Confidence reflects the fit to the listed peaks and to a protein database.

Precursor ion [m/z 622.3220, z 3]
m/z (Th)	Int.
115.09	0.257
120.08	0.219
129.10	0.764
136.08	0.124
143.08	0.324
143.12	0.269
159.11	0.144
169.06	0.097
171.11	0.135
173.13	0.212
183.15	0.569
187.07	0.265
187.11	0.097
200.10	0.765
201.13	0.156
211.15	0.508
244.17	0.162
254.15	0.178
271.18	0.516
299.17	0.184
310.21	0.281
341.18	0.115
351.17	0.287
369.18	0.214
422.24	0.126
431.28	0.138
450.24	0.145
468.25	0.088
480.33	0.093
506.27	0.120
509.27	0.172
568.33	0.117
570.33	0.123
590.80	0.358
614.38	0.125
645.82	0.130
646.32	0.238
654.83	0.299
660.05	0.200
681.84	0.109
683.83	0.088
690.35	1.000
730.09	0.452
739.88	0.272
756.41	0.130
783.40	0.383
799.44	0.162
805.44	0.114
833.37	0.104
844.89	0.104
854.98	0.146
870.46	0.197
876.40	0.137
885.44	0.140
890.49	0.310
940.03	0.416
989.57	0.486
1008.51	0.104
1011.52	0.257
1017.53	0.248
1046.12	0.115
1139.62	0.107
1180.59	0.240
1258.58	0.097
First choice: EGLSVAQYFNSTHGARK (confident)
Modifications: none; Molecular formula: C81H125N25O26; Calculated mass: 1863.9228 Da; Observed mass: 1863.944 Da; Order not shown by the fragments: E1-G2, S11-T12, G14-K17
Peaks accounted for: 120.08 is immonium F, 129.10 is y1-18, 136.08 is immonium Y, 169.06 is b2-18, 187.07 is b2, 369.18 is b4-18, 431.28 is y4, 509.27 is y9(2+), 568.33 is y5, 590.80 is y10(2+), 645.82 is y11-18(2+), 646.32 is y11-17(2+), 654.83 is y11(2+), 681.84 is y12-17(2+), 690.35 is y12(2+), 739.88 is y13(2+), 756.41 is y7, 783.40 is y14(2+), 870.46 is y8, 1017.53 is y9, 1180.59 is y10
Probably mixed in: AAGVPIVVAVNKIDKPDANPDRVK (4+, m/z 622.36): 143.08 is b2, 200.10 is b3, 299.17 is b4, 799.44 is y7, 1011.52 is y9, 1139.62 is y10

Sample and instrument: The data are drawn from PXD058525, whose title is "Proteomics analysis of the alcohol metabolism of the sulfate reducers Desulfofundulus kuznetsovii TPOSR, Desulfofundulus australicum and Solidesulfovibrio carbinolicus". Conditions of this sample: material: cells; genotype: wild type; treatment: electron donor: ethanol; dose: 20 mM; medium: sulfate basal medium with cobalt and vitamin B12; time: mid-exponential phase. Proteolysis: trypsin. Mass spectrometer: Orbitrap Exploris 480. Fragmentation method: HCD.